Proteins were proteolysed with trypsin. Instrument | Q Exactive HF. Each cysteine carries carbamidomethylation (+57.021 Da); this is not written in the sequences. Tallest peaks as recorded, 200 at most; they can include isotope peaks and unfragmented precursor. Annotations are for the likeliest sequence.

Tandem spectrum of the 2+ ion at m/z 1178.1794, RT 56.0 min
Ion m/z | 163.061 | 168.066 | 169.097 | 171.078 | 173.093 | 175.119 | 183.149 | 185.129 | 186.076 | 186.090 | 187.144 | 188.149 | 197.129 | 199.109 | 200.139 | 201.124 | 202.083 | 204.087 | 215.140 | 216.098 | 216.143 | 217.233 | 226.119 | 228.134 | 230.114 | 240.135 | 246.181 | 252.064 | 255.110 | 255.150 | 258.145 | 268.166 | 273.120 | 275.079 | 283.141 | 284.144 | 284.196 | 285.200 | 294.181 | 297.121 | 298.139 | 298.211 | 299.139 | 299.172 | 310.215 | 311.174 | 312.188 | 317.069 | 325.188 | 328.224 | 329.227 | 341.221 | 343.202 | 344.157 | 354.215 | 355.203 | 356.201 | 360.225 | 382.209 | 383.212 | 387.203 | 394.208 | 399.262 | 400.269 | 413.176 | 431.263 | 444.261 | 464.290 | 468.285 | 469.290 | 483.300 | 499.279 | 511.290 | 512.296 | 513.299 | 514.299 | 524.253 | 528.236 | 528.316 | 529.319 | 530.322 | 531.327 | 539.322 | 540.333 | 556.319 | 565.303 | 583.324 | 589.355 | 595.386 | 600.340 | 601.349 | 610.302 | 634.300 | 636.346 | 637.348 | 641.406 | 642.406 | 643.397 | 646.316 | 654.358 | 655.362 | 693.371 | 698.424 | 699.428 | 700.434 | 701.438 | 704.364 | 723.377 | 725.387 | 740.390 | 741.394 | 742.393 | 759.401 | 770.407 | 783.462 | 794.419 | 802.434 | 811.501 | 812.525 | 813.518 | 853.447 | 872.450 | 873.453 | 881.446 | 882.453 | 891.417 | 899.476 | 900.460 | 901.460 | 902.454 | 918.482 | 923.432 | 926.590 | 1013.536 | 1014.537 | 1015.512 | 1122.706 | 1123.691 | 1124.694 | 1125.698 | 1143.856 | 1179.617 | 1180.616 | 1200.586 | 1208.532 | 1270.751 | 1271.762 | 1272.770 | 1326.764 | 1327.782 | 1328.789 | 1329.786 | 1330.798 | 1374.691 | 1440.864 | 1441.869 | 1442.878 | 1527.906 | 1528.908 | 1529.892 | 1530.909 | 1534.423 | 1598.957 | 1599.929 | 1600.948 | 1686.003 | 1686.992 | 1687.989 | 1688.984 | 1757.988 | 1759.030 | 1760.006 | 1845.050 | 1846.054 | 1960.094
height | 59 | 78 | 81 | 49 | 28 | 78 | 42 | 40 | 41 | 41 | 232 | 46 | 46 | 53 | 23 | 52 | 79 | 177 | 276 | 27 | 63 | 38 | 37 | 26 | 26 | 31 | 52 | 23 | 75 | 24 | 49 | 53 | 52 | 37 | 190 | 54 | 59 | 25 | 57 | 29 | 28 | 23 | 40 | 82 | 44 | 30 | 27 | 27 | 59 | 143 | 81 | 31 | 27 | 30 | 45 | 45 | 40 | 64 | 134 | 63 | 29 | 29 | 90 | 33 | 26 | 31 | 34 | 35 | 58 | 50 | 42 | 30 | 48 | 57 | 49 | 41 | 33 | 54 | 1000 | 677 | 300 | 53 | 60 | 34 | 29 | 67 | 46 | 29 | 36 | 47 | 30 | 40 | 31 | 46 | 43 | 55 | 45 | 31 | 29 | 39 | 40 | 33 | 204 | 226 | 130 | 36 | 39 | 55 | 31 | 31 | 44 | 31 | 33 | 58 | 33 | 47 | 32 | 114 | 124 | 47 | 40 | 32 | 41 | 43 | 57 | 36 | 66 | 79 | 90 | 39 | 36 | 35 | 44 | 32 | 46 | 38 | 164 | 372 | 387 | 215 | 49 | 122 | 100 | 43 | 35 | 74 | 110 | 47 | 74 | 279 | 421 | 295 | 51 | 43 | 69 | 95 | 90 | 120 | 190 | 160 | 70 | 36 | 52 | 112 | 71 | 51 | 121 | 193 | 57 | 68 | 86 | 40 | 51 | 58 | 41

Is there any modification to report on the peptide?
No, none.

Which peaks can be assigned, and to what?
246.181: y2 | 360.225: y3 | 431.263: y4 | 528.316: y5 | 641.406: y6 | 698.424: y7 | 811.501: y8 | 1122.706: y11 | 1326.764: y13 | 215.140: b2 | 328.224: b3 | 399.262: b4 | 600.340: b6 | 343.202: y3-NH3 | 511.290: y5-NH3 | 197.129: b2-H2O | 310.215: b3-H2O | 654.358: b7-NH3 | 740.390: b8-H2O | 741.394: b8-NH3 | 187.144: a2 | 230.114: internal ASA | 240.135: internal SIG-H2O | 255.110: internal ANS-H2O | 258.145: internal SIG | 268.166: internal GLP | 273.120: internal ANS | 283.141: internal PAN | 284.196: internal ILG | 298.211: internal ILA | 299.172: internal LAN | 344.157: internal ANSA | 382.209: internal PANV | 595.386: internal PTILGL | 188.149: a2 13C | 216.143: b2 13C | 284.144: internal PAN 13C | 285.200: internal ILG 13C | 383.212: internal PANV 13C | 529.319: y5 13C | 530.322: y5 13C2 | 531.327: y5 13C3 | 601.349: b6 13C | 642.406: y6 13C | 742.393: b8-NH3 13C

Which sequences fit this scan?
TILANSASASIGFPTILGLPANVK, probability 98%

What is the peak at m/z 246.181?
m/z 246.181 is assigned as y2, that is, the last 2 residues (VK), charge 1+.

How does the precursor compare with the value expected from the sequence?
m/z (calc) = 1178.1677; error = +9.9 ppm.

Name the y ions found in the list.
y2, y3, y4, y5, y6, y7, y8, y11 and y13.

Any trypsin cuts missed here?
Zero.